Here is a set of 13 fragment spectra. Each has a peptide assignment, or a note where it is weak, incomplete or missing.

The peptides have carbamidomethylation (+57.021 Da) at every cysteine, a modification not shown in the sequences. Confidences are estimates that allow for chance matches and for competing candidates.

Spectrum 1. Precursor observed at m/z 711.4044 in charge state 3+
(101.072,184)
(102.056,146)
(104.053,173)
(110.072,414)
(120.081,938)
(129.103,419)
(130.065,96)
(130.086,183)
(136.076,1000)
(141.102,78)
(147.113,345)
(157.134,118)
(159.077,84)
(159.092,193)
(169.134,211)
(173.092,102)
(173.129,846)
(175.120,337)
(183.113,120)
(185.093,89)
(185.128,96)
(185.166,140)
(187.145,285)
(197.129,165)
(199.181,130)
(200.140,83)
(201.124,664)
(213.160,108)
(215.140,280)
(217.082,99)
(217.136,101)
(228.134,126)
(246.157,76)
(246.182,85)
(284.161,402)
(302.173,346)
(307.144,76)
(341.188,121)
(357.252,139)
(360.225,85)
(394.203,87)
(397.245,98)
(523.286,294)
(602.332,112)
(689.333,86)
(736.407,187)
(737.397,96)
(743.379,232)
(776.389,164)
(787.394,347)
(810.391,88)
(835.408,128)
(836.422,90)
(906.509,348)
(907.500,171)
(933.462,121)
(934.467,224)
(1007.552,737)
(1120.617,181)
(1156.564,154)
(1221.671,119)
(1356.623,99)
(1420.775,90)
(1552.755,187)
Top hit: LNDVIRSITLTGINVYNVK
Chance of being right: 99%
Elemental formula: C95H162N26O29
Calculated mass: 2131.2001 Da
Mass error: -4.1 ppm
Share of listed intensity explained: 34%
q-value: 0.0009
Species: Trypanosoma brucei
Specificity: one end was not made by the enzyme
Peaks accounted for: y1 = 147.113, y2 = 246.182, y3 = 360.225, y4 = 523.286, y6 = 736.407, y8 = 906.509, y9 = 1007.552, y11 = 1221.671, b2 = 228.134, y1-H2O = 129.103, y1-NH3 = 130.086, y11-H2O++ = 602.332, a2 = 200.140, internal-SIT-H2O = 284.161, internal-SIT = 302.173, imm Y = 136.076

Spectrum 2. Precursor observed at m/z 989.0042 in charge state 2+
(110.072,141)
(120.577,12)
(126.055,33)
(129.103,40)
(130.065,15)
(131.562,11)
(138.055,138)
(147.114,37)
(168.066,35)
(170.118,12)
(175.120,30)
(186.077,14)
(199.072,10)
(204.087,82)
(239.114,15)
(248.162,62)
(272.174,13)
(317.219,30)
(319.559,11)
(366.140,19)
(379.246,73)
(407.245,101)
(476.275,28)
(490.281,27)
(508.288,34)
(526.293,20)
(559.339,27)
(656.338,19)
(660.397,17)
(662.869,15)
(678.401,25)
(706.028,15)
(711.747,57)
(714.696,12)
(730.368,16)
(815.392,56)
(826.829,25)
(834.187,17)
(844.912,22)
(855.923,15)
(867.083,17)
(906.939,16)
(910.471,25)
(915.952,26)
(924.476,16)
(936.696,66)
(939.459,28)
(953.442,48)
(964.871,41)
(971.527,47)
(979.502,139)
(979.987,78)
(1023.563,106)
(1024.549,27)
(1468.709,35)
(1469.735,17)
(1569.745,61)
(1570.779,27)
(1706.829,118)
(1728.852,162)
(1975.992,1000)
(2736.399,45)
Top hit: VGIHTGLCDIRYDEVTK at M+1
Chance of being right: 99%
Elemental formula: C85H138N24O28S
Calculated mass: 1974.9833 Da
Share of listed intensity explained: 70%
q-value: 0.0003
Peaks accounted for: y1 = 147.114, y2 = 248.162, y4 = 476.275, y7 = 910.471, y8 = 1023.563, y12 = 1468.709, y13 = 1569.745, y14 = 1706.829, b4 = 407.245, b5 = 508.288, b7 = 678.401, b9 = 953.442, b14++ = 815.392, b15 = 1728.852, y14-H2O++ = 844.912, b5-H2O = 490.281, b7-H2O = 660.397, b15-H2O++ = 855.923, b16-NH3++ = 906.939, a2 = 129.103, a4 = 379.246, parent-H2O++ = 979.502, parent-NH3++ = 979.987, parent = 1975.992, imm H = 110.072

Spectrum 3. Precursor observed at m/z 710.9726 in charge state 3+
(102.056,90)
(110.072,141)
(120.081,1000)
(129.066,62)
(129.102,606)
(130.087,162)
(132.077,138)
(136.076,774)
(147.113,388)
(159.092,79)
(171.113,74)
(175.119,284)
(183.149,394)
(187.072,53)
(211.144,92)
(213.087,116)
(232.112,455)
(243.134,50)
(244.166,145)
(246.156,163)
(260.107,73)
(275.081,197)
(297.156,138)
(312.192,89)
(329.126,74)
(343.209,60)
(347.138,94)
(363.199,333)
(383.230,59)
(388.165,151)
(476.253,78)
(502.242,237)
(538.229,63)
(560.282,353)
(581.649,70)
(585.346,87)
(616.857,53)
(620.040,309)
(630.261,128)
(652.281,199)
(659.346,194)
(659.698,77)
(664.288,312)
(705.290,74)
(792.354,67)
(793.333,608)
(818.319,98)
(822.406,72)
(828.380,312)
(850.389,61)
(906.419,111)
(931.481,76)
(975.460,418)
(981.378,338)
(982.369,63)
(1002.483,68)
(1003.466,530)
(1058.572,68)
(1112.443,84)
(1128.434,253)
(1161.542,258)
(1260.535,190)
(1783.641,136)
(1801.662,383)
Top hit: KDDNSEEYFPIEGEN[Deamidated]STR
Chance of being right: 85%
Elemental formula: C89H131N23O38
Calculated mass: 2129.9025 Da
Mass error: -3.1 ppm
Share of listed intensity explained: 40%
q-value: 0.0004
Species: Trypanosoma brucei
Peaks accounted for: y1 = 175.119, y3 = 363.199, y6 = 664.288, y7 = 793.333, y8 = 906.419, y9 = 1003.466, y9++ = 502.242, b7 = 818.319, b8 = 981.378, b9 = 1128.434, y7-H2O++ = 388.165, parent-NH3+++ = 705.290, imm E = 102.056, imm F = 120.081, imm Y = 136.076

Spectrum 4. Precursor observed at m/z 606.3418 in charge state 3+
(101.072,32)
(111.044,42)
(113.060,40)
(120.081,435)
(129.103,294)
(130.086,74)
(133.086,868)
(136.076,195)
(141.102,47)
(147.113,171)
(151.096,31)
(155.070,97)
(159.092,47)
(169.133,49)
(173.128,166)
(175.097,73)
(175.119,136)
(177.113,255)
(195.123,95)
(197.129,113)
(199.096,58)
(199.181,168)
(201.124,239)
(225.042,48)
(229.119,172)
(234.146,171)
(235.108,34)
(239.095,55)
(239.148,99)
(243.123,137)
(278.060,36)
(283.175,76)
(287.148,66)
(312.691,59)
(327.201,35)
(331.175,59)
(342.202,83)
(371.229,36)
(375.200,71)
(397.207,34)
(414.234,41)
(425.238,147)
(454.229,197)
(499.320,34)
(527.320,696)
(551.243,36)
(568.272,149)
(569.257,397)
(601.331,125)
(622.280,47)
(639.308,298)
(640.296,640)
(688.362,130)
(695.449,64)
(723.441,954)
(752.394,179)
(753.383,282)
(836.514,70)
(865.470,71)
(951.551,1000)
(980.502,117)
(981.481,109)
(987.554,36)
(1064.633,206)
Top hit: KGEVLPVIDLLAN[Deamidated]GYSK
Chance of being right: 70%
Not ruled out: KGEVLPVIDLLANGYSK at M+1 - 25%
Species: Trypanosoma brucei
Peaks accounted for (first sequence): y1 = 147.113, y2 = 234.146, y3 = 397.207, y4 = 454.229, y5 = 569.257, y6 = 640.296, y7 = 753.383, y9 = 981.481, b4 = 414.234, b5 = 527.320, b6++ = 312.691, b7 = 723.441, b8 = 836.514, b9 = 951.551, b10 = 1064.633, y1-H2O = 129.103, y1-NH3 = 130.086, y5-H2O = 551.243, y6-H2O = 622.280, a5 = 499.320, a7 = 695.449, internal-PV-CO = 169.133, internal-PV = 197.129, internal-EV-CO = 201.124, internal-EV = 229.119, internal-EVL = 342.202, internal-PVID = 425.238, imm Y = 136.076

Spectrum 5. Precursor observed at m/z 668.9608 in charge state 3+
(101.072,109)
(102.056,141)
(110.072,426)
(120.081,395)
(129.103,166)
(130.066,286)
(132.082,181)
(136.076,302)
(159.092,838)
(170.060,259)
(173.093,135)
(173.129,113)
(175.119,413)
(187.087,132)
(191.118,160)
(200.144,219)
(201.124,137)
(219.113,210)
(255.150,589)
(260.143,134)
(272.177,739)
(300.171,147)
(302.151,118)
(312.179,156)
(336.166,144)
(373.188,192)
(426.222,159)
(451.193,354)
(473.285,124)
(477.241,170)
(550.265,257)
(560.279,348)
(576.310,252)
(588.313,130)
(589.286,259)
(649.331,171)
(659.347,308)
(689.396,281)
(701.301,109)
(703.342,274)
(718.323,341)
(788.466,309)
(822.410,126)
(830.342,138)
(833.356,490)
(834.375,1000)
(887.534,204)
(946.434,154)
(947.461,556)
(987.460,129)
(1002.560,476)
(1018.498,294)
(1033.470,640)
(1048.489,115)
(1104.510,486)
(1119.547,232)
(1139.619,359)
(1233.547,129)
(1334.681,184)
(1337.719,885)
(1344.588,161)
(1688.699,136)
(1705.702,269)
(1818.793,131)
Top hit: WLN[Deamidated]DNQEASLDEYNHR
Chance of being right: 50%
Not ruled out: WLNDN[Deamidated]QEASLDEYNHR - 35%; WLNDNQ[Deamidated]EASLDEYNHR - 5%
Species: Trypanosoma brucei
Peaks accounted for (first sequence): y1 = 175.119, y2 = 312.179, y3 = 426.222, y4 = 589.286, y5 = 718.323, y6 = 833.356, y7 = 946.434, y8 = 1033.470, y9 = 1104.510, y10 = 1233.547, y14 = 1705.702, y15 = 1818.793, b2 = 300.171, y5-NH3 = 701.301, y11-NH3 = 1344.588, a2 = 272.177, imm Q = 101.072, imm E = 102.056, imm H = 110.072, imm Y = 136.076, imm W = 159.092

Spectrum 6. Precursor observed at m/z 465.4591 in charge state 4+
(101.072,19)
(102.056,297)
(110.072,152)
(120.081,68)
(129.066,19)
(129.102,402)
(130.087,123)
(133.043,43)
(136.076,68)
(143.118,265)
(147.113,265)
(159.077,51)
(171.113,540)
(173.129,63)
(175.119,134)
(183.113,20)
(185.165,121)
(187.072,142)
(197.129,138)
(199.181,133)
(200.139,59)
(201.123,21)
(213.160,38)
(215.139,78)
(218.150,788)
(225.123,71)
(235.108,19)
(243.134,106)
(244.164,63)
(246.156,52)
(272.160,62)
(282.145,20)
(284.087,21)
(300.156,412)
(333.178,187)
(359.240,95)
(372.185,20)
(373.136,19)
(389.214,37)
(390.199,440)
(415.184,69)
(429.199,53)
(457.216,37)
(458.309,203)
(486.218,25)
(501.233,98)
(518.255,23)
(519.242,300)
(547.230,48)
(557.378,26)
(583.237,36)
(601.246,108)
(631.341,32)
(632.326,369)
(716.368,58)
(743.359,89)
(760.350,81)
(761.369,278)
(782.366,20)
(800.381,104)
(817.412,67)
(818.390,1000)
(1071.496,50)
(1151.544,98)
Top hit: S[Formyl]ADLAKESVDCSTEYR
Chance of being right: 15%
Not ruled out: [Formyl]-SADLAKESVDCSTEYR - 10%
Peaks accounted for (first sequence): y1 = 175.119, b2 = 187.072, b4 = 415.184, b5 = 486.218, b7 = 743.359, b7++ = 372.185, b3-H2O = 284.087, a2 = 159.077, imm E = 102.056, imm C(cam) = 133.043, imm Y = 136.076

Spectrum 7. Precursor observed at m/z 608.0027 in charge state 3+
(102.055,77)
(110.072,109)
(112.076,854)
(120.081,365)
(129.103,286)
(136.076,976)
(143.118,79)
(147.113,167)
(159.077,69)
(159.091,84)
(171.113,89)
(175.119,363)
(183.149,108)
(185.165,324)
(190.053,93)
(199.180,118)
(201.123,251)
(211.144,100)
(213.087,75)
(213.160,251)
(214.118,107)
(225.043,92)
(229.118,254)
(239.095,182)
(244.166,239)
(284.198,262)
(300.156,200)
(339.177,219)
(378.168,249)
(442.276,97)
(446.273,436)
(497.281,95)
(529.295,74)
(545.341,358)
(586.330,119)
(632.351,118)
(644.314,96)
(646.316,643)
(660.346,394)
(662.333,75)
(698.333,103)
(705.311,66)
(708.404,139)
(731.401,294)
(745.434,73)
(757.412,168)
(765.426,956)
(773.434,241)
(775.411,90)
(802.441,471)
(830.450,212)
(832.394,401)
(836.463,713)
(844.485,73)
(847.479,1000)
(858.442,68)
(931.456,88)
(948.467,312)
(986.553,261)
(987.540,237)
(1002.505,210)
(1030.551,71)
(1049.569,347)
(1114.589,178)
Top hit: RPAATYLGK[Formyl]AGYVGLTR
Chance of being right: 90%
Elemental formula: C82H132N24O23
Calculated mass: 1820.9897 Da
Mass error: -1.9 ppm
Share of listed intensity explained: 37%
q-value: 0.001
Species: Trypanosoma brucei
Peaks accounted for: y1 = 175.119, y4 = 446.273, y5 = 545.341, y6 = 708.404, y7 = 765.426, y8 = 836.463, y10 = 1049.569, b5 = 497.281, b6 = 660.346, b7 = 773.434, b8 = 830.450, b9 = 986.553, b10++ = 529.295, b11 = 1114.589, a6 = 632.351, a7 = 745.434, imm Y = 136.076

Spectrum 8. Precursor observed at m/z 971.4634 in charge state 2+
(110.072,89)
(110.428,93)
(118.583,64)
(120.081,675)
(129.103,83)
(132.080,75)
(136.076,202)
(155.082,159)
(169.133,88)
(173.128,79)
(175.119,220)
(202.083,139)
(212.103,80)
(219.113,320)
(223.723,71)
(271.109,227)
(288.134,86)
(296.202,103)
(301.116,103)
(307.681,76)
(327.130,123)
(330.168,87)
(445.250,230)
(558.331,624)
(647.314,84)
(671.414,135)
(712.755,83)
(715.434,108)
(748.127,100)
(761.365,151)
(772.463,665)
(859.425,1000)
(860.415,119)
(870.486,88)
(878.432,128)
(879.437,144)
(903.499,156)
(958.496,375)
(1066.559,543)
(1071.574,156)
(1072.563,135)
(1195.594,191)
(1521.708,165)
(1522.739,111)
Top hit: FASNPNDEYMTIIGNVR at M+1
Chance of being right: 99%
Elemental formula: C84H129N23O28S
Calculated mass: 1939.9098 Da
Share of listed intensity explained: 52%
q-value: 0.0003
Species: Trypanosoma brucei
Peaks accounted for: y1 = 175.119, y4 = 445.250, y5 = 558.331, y6 = 671.414, y7 = 772.463, y8 = 903.499, y9 = 1066.559, y10 = 1195.594, y13 = 1521.708, y13++ = 761.365, b2 = 219.113, y11-NH3++ = 647.314, b3-H2O = 288.134, internal-NP = 212.103, imm F = 120.081, imm Y = 136.076

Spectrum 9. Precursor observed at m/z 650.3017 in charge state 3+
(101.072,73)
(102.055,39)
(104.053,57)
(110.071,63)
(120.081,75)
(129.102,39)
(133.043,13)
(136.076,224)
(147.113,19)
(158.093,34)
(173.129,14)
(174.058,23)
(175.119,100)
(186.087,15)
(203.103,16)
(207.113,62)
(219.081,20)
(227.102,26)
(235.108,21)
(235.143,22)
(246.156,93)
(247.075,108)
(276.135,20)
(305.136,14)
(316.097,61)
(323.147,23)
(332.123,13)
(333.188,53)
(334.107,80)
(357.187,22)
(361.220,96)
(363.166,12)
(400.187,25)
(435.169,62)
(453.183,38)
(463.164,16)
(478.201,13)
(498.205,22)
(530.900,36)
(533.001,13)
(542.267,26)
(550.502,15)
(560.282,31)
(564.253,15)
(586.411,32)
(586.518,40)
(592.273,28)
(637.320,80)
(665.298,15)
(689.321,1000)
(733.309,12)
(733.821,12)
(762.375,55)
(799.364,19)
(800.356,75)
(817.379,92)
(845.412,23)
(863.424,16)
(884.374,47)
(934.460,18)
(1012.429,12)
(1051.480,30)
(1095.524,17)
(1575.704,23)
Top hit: LREAYETAQSCPEYTK at M+3
Chance of being right: 40%
Not ruled out: LREAYETAQ[Deamidated]SCPEYTK at M+2 - 35%
Peaks accounted for (first sequence): y1 = 147.113, y5 = 637.320, y7 = 884.374, y8 = 1012.429, b6 = 762.375, b7 = 863.424, b8 = 934.460, y1-H2O = 129.102, y8-NH3++ = 498.205, b7-H2O = 845.412, imm Q = 101.072, imm E = 102.055, imm C(cam) = 133.043, imm Y = 136.076

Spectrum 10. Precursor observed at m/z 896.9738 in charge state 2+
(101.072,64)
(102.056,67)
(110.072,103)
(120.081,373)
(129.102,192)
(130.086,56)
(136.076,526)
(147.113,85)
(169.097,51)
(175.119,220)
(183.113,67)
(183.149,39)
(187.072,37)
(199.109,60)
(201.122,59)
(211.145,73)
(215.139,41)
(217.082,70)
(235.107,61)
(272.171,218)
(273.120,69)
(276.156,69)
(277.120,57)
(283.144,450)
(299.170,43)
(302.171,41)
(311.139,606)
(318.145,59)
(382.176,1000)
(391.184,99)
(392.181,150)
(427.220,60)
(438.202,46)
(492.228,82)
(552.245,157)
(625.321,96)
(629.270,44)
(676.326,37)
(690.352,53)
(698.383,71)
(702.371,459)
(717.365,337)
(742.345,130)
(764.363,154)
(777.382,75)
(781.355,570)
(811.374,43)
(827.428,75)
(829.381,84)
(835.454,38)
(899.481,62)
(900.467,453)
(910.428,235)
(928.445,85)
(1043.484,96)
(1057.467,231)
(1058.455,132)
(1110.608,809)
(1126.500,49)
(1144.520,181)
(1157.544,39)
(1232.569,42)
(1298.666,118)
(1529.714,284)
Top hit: FYALSTPLPTPITN[Deamidated]EK
Chance of being right: 99%
Elemental formula: C84H129N17O26
Calculated mass: 1791.9295 Da
Mass error: +2.0 ppm
Share of listed intensity explained: 58%
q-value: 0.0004
Peaks accounted for: y1 = 147.113, y2 = 276.156, y3 = 391.184, y4 = 492.228, y6 = 702.371, y8 = 900.467, y10 = 1110.608, y12 = 1298.666, b2 = 311.139, b3 = 382.176, y1-H2O = 129.102, y1-NH3 = 130.086, a2 = 283.144, internal-LS-H2O = 183.113, internal-PL-CO = 183.149, internal-TP = 199.109, internal-LS = 201.122, internal-PL = 211.145, internal-IT = 215.139, internal-TN[Deamidated] = 217.082, internal-YA = 235.107, internal-LST = 302.171, internal-PITN[Deamidated] = 427.220, internal-PTPITN[Deamidated] = 625.321, imm E = 102.056, imm F = 120.081, imm Y = 136.076

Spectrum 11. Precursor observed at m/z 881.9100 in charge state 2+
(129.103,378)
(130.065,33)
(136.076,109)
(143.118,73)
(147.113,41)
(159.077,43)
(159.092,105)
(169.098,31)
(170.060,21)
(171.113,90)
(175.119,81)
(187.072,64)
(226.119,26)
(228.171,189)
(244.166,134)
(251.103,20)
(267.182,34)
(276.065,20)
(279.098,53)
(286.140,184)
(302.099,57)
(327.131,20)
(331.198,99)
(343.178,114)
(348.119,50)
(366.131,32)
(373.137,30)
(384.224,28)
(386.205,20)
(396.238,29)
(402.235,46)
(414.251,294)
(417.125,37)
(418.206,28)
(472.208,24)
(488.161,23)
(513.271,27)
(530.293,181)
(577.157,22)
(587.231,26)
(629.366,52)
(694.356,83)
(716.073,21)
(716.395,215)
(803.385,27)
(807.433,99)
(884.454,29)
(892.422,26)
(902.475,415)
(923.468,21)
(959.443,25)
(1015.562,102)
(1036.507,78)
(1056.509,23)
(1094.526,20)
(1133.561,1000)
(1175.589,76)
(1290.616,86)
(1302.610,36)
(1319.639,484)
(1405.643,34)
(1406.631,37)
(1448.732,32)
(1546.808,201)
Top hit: VADADDCIWSVQASPK at M+1
Chance of being right: 99%
Elemental formula: C75H116N20O27S
Calculated mass: 1760.8039 Da
Share of listed intensity explained: 42%
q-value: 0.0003
Species: Trypanosoma brucei
Peaks accounted for: y1 = 147.113, y2 = 244.166, y3 = 331.198, y4 = 402.235, y5 = 530.293, y6 = 629.366, y7 = 716.395, y8 = 902.475, y9 = 1015.562, y10 = 1175.589, y11 = 1290.616, y12 = 1405.643, b2 = 171.113, b3 = 286.140, b5 = 472.208, b6 = 587.231, y1-H2O = 129.103, y4-H2O = 384.224, y5-NH3 = 513.271, a2 = 143.118, internal-DAD = 302.099, internal-ADAD = 373.137, internal-SVQA = 386.205, internal-DADD = 417.125, imm W = 159.092

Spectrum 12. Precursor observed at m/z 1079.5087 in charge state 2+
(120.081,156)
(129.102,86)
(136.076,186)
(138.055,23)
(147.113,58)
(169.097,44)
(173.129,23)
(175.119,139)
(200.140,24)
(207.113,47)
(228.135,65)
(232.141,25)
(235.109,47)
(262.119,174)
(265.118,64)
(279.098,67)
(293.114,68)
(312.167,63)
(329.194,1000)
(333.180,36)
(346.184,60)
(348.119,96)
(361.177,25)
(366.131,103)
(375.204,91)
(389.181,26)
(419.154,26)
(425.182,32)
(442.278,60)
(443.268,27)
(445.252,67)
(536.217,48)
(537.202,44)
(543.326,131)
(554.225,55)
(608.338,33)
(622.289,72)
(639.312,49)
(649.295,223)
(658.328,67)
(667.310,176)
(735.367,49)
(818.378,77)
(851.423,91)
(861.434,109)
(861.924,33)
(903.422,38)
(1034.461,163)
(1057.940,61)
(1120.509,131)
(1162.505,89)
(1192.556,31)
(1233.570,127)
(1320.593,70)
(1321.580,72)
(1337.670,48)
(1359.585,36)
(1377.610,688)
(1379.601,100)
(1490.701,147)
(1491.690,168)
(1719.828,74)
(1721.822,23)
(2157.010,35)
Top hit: EYFNLIGSAQSECDTIPGR at M+1
Chance of being right: 90%
Elemental formula: C92H141N25O33S
Calculated mass: 2155.9844 Da
Share of listed intensity explained: 64%
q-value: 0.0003
Species: Trypanosoma brucei
Peaks accounted for: y1 = 175.119, y2 = 232.141, y3 = 329.194, y4 = 442.278, y5 = 543.326, y7 = 818.378, y9 = 1034.461, y12 = 1320.593, y13 = 1377.610, y14 = 1490.701, b2 = 293.114, b4 = 554.225, b5 = 667.310, y3-NH3 = 312.167, b4-H2O = 536.217, b4-NH3 = 537.202, b5-H2O = 649.295, b11-H2O = 1192.556, a2 = 265.118, a5 = 639.312, parent = 2157.010, internal-NL-CO = 200.140, internal-NL = 228.135, internal-FN = 262.119, internal-FNL = 375.204, internal-YFN = 425.182, imm F = 120.081, imm Y = 136.076

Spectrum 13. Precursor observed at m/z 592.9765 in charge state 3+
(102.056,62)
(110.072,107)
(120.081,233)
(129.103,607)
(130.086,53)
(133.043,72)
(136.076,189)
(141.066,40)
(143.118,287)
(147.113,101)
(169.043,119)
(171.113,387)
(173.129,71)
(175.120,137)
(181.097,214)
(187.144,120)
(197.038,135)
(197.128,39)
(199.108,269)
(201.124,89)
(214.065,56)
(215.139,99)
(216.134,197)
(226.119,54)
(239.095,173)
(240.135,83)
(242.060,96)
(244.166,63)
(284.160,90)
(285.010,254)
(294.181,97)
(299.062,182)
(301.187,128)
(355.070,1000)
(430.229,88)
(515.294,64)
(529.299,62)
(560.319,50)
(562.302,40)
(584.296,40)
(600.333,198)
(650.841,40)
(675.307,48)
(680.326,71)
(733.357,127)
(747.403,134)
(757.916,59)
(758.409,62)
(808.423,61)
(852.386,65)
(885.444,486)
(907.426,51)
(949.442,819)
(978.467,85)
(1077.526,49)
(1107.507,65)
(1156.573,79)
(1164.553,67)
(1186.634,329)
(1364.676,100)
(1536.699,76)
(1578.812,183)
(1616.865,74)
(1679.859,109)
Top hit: PTLTSLSKPTGDM[Oxidation]VASR
Chance of being right: 99%
Elemental formula: C74H129N21O27S
Calculated mass: 1775.9087 Da
Mass error: -0.6 ppm
Share of listed intensity explained: 33%
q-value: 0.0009
Peaks accounted for: y1 = 175.120, y8 = 852.386, y9 = 949.442, y10 = 1077.526, y11 = 1164.553, y13 = 1364.676, y14++ = 733.357, y15 = 1578.812, y16 = 1679.859, b2 = 199.108, y5-CH4SO = 515.294, y9-CH4SO = 885.444, b2-H2O = 181.097, b3-H2O = 294.181, a2 = 171.113

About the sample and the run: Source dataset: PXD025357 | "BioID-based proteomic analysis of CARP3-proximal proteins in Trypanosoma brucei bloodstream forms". organism=Trypanosoma brucei. Proteolytic enzyme: trypsin. Spectrometer: Q Exactive. Where isotope peaks gave a fragment's charge, it was converted to its singly charged m/z.